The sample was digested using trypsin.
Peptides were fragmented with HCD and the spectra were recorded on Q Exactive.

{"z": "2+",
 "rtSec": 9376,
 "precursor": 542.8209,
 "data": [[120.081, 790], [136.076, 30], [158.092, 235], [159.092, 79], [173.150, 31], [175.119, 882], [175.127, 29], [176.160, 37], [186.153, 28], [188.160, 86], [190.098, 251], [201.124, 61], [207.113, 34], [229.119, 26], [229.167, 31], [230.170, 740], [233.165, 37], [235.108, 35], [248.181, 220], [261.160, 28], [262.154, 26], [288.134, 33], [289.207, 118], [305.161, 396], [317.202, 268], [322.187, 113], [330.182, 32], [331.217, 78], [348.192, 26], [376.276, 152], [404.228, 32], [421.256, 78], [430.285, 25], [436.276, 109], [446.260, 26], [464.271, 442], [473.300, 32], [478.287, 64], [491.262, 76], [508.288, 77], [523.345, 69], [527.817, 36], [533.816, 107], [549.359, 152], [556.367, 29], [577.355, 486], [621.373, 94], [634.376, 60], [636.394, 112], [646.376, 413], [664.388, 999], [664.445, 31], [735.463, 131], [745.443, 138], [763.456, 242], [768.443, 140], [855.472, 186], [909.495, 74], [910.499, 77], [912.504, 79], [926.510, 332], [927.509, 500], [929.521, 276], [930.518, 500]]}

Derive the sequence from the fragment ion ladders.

For the precursor at m/z 542.8209 in charge state 2+, the neutral mass is 1083.627 Da.

Here is the y series, read from the C-terminus and starting from water plus a proton (19.018):
y1 175.119: +156.101 = R
y2 322.187: +147.068 = F
y3 421.256: +99.069 = V
y4 508.288: +87.032 = S
y5 621.373: +113.085 = L/I
y6 768.443: +147.070 = F
Mass difference, last y ion to MH+: 316.19 = S with the terminal +229.16

We read the b series from the N-terminus, starting from a proton (1.007):
b1 317.202: +316.195 = S with the terminal +229.16
b2 464.271: +147.069 = F
b3 577.355: +113.084 = L/I
b4 664.388: +87.033 = S
b5 763.456: +99.068 = V
From the end of the b ladder to the whole peptide (MH+, less water): 303.17 = maybe F + R; order not shown

Peptide matched to the spectrum: (+229.16)-SFLSVFR, computed mass 1083.628 Da. Note that the steps do not separate L from I.

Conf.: very strong, 99%
Identified fragments: 120.081 = imm F | 158.092 = y1-NH3 | 175.119 = y1 | 201.124 = internal LS | 230.170 = whole tag | 233.165 = internal FL-CO | 261.160 = internal FL | 289.207 = a1 | 305.161 = y2-NH3 | 317.202 = b1 | 322.187 = y2 | 330.182 = internal FLS-H2O | 348.192 = internal FLS | 404.228 = y3-NH3 | 421.256 = y3 | 436.276 = a2 | 446.260 = b2-H2O | 464.271 = b2 | 491.262 = y4-NH3 | 508.288 = y4 | 533.816 = prec-H2O²⁺ | 549.359 = a3 | 577.355 = b3 | 621.373 = y5 | 636.394 = a4 | 646.376 = b4-H2O | 664.388 = b4 | 735.463 = a5 | 745.443 = b5-H2O | 763.456 = b5 | 768.443 = y6